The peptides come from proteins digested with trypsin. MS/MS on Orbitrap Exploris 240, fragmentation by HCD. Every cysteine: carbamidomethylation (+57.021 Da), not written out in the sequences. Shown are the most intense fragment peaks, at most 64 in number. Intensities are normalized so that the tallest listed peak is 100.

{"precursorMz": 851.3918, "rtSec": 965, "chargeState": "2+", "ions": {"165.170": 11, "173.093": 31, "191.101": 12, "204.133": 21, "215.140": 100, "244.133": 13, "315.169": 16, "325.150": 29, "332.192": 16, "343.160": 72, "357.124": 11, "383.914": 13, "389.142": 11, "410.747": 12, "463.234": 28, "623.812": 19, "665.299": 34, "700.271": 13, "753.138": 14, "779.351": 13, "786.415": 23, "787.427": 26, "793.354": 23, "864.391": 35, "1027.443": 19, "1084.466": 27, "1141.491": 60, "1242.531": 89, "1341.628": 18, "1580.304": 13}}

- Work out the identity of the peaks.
  204.133 -> y2 +GK | 332.192 -> y3 +Q | 463.234 -> y4 +M | 665.299 -> y6 +SD | 793.354 -> y7 +Q | 864.391 -> y8 +A | 1027.443 -> y9 +Y | 1084.466 -> y10 +G | 1141.491 -> y11 +G | 1242.531 -> y12 +T | 1341.628 -> y13 +V | 173.093 -> b2 +AT | 315.169 -> y3-17 | 343.160 -> b4-18

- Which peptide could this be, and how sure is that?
  ATSTVTGGYAQSDMQGK - very high, 99%

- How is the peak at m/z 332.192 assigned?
  Assignment for m/z 332.192: y3, i.e. the last 3 residues (QGK), charge 1+.